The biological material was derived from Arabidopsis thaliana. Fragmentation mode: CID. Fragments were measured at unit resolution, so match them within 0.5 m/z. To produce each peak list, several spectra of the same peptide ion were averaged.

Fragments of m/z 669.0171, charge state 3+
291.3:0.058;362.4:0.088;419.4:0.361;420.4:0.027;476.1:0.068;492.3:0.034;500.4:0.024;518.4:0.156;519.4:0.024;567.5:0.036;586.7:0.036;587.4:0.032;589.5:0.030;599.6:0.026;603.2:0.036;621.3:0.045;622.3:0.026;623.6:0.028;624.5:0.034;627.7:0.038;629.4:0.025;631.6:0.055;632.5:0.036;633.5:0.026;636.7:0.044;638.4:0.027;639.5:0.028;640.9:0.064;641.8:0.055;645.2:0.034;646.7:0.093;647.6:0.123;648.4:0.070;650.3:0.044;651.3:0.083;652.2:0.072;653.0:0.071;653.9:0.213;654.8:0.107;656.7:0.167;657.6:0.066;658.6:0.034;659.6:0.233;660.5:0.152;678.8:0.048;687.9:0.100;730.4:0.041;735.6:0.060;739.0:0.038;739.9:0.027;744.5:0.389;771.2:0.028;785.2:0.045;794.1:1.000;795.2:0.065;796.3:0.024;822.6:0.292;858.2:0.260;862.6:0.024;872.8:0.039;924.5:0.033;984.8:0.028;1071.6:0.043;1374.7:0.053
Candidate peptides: {"(+144.10)-YAISSEEFTSDLVGAK(+144.10)": "90%"}
Formula: C84[13C]6H141N19[15N]2O30; Monoisotopic mass: 2004.0295 Da; Explained intensity: 52%; Cleavages seen: 8 of 15; Source protein: Alpha-glucan water dikinase 1, chloroplastic (GWD1, Q9SAC6); Location: 1081-1096
Assigned peaks:
291.3:0.058 = y1;362.4:0.088 = y2;419.4:0.361 = y3;420.4:0.027 = y3 isotope;476.1:0.068 = ?;492.3:0.034 = b3;500.4:0.024 = y4-H2O;518.4:0.156 = y4;519.4:0.024 = y4 isotope;567.5:0.036 = ?;586.7:0.036 = ?;587.4:0.032 = ?;589.5:0.030 = ?;599.6:0.026 = ?;603.2:0.036 = ?;621.3:0.045 = ?;622.3:0.026 = ?;623.6:0.028 = ?;624.5:0.034 = ?;627.7:0.038 = ?;629.4:0.025 = ?;631.6:0.055 = y5;632.5:0.036 = ?;633.5:0.026 = ?;636.7:0.044 = ?;638.4:0.027 = ?;639.5:0.028 = ?;640.9:0.064 = ?;641.8:0.055 = ?;645.2:0.034 = ?;646.7:0.093 = ?;647.6:0.123 = ?;648.4:0.070 = ?;650.3:0.044 = ?;651.3:0.083 = ?;652.2:0.072 = ?;653.0:0.071 = ?;653.9:0.213 = ?;654.8:0.107 = ?;656.7:0.167 = ?;657.6:0.066 = ?;658.6:0.034 = ?;659.6:0.233 = ?;660.5:0.152 = ?;678.8:0.048 = ?;687.9:0.100 = b11(2+);730.4:0.041 = ?;735.6:0.060 = ?;739.0:0.038 = ?;739.9:0.027 = ?;744.5:0.389 = b12(2+);771.2:0.028 = ?;785.2:0.045 = ?;794.1:1.000 = b13(2+);795.2:0.065 = ?;796.3:0.024 = ?;822.6:0.292 = b14(2+);858.2:0.260 = b15(2+);862.6:0.024 = ?;872.8:0.039 = ?;924.5:0.033 = b7;984.8:0.028 = ?;1071.6:0.043 = b8;1374.7:0.053 = b11